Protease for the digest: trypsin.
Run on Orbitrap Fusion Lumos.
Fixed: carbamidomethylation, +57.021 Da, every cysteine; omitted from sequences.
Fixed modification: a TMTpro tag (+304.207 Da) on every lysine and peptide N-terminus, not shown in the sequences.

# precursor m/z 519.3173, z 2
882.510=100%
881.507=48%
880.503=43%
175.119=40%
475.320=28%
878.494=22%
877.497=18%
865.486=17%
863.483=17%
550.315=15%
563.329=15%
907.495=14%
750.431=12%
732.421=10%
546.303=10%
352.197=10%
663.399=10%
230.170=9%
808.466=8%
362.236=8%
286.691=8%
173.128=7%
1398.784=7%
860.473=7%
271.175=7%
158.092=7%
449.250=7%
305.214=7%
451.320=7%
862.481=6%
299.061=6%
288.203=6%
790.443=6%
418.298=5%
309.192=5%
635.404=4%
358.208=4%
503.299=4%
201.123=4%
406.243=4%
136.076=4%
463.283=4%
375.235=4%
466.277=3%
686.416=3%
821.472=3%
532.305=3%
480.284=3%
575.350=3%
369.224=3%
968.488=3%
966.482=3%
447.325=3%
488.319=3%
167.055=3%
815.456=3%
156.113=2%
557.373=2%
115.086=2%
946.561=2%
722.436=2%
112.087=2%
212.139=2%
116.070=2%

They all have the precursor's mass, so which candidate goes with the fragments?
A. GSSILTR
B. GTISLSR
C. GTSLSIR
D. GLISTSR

Answer: C
Matched ions (b and y): 2 for A, 6 for B, 10 for C and 3 for D.

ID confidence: 0.99
Fragment ions: y1 175.119 | y2 288.203 | y3 375.235 | y4 488.319 | y5 575.350 | b1 362.236 | b2 463.283 | b3 550.315 | b4 663.399 | b5 750.431 | y1-NH3 158.092 | y2-NH3 271.175 | y3-NH3 358.208 | b3-H2O 532.305 | b5-H2O 732.421 | a4 635.404 | a5 722.436 | Imm-R-NH3 112.087 | intact tag 305.214